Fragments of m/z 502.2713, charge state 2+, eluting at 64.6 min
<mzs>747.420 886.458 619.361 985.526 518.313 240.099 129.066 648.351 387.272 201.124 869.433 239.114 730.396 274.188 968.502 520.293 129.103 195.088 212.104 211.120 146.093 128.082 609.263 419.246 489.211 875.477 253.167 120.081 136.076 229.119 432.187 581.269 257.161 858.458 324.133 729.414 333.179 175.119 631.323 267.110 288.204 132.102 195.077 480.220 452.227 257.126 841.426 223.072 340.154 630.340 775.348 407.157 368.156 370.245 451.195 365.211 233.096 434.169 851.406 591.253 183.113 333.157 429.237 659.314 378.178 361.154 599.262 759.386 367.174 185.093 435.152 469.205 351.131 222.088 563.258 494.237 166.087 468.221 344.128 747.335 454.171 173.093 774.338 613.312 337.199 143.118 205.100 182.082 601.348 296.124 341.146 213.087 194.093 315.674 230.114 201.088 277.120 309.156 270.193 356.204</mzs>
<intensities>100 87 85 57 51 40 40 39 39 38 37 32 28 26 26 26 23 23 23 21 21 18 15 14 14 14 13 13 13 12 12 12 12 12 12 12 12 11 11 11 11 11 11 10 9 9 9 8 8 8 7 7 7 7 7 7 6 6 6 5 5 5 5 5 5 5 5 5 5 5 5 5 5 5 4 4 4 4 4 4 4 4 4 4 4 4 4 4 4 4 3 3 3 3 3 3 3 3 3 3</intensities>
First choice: QQQTMLRV
P(correct): 99%
Mods: none | Chemical formula: C41H74N14O13S | Monoisotopic mass: 1002.5280 Da | Backbone bonds with an ion: 7 of 7 | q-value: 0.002 | Protein: Phosphofurin acidic cluster sorting protein 1 (PACS1, Q6VY07) | Position in protein: 919-926 | Order not fixed by the main ion series: none
Peak assignments: [(205.100, "internal TM-CO"), (212.104, "internal QT-H2O"), (230.114, "internal QT"), (233.096, "internal TM"), (239.114, "b2-H2O"), (240.099, "b2-NH3"), (257.126, "b2"), (257.161, "y2-NH3"), (270.193, "internal LR"), (274.188, "y2"), (361.154, "internal QTM"), (365.211, "y6-H2O^2+"), (367.174, "b3-H2O"), (368.156, "b3-NH3"), (370.245, "y3-NH3"), (387.272, "y3"), (429.237, "y7-H2O^2+"), (468.221, "b4-H2O"), (469.205, "b4-NH3"), (489.211, "internal QQTM"), (518.313, "y4"), (599.262, "b5-H2O"), (601.348, "y5-H2O"), (619.361, "y5"), (729.414, "y6-H2O"), (730.396, "y6-NH3"), (747.420, "y6"), (858.458, "y7-NH3"), (869.433, "b7-NH3"), (875.477, "y7"), (886.458, "b7")]

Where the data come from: Species of origin: Homo sapiens. Sample conditions: material: lung tumor tissue; clinical group: non-small cell lung carcinoma; extract: MHC class I immunoprecipitation (W6/32), eluted peptides. Sample preparation did not include digestion with a protease. The instrument in this experiment was orbitrap.